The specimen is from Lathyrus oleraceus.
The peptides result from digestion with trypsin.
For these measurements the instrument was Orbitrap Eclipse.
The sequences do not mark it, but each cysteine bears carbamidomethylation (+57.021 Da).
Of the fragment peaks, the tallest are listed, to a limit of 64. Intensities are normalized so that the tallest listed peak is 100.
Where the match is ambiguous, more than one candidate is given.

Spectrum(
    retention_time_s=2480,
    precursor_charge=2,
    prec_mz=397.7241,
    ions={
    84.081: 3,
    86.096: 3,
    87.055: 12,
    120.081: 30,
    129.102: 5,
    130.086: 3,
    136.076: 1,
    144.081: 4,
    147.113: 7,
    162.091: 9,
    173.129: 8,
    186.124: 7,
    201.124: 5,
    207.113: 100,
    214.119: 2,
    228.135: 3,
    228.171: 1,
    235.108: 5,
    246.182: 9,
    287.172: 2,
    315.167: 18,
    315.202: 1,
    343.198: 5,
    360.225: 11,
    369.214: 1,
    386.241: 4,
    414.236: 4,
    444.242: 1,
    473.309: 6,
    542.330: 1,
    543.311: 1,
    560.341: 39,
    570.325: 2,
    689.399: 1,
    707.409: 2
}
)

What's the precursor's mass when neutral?
A neutral mass of 793.434 Da follows from (m/z − 1.00728) × 2.

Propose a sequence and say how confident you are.
SFSLNVK, probability 0.99

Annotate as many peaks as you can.
207.113 -> a2; 560.341 -> y5; 120.081 -> immonium F; 315.167 -> internal-SLN; 87.055 -> immonium N; 360.225 -> y3; 246.182 -> y2; 173.129 -> internal-SL-CO; 186.124 -> internal-NV-CO; 147.113 -> y1; 473.309 -> y4; 129.102 -> y1-H2O; 201.124 -> internal-SL; 235.108 -> b2; 343.198 -> y3-NH3; 414.236 -> internal-SLNV; 84.081 -> immonium K-NH3; 130.086 -> y1-NH3; 228.135 -> internal-LN; 86.096 -> immonium L/I; 707.409 -> y6; 214.119 -> internal-NV; 689.399 -> y6-H2O; 228.171 -> y2-H2O; 543.311 -> y5-NH3; 542.330 -> y5-H2O